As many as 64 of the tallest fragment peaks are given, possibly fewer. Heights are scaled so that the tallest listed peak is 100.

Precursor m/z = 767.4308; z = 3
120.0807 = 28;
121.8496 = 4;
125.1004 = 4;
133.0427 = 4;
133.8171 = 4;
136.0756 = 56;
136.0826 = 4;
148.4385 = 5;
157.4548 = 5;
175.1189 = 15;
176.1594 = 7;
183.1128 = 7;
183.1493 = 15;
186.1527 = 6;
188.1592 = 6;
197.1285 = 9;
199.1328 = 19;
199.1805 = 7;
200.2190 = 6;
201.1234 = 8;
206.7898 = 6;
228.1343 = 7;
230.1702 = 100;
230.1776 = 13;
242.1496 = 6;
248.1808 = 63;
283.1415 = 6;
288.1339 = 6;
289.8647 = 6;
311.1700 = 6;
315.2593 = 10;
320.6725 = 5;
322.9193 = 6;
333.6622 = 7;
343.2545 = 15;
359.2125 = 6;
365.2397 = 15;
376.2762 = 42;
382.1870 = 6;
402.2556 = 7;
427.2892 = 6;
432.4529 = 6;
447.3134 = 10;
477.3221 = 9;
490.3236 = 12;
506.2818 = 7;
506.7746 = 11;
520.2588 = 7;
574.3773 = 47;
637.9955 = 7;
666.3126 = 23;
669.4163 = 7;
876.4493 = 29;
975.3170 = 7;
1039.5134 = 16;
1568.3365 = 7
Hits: {"[+229.1629]-EFC[+57.0215]PLYYLLNAIPTK[+229.1629]": "almost certain"}
Elemental formula: C104[13C]8H172N20[15N]2O27S
Matched intensity: 48%
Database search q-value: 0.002
Taxon: Rattus norvegicus
Precursor neutral mass: 2299.271 Da
Residues the ladder does not order: P4-L5, Y7-I12
Assignments:
- imm. F, 120.0807
- imm. C(cam), 133.0427
- imm. Y, 136.0756
- cleaved tag, 230.1702
- b1, 359.2125
- y1, 376.2762
- y2, 477.3221
- b2, 506.2818
- y3, 574.3773
- b3, 666.3126
- b5, 876.4493
- b6, 1039.5134

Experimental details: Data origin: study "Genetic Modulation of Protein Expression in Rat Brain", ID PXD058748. Source organism: Rattus norvegicus. The proteins underwent trypsin digestion. Precursors were fragmented using HCD; instrument: Orbitrap Fusion.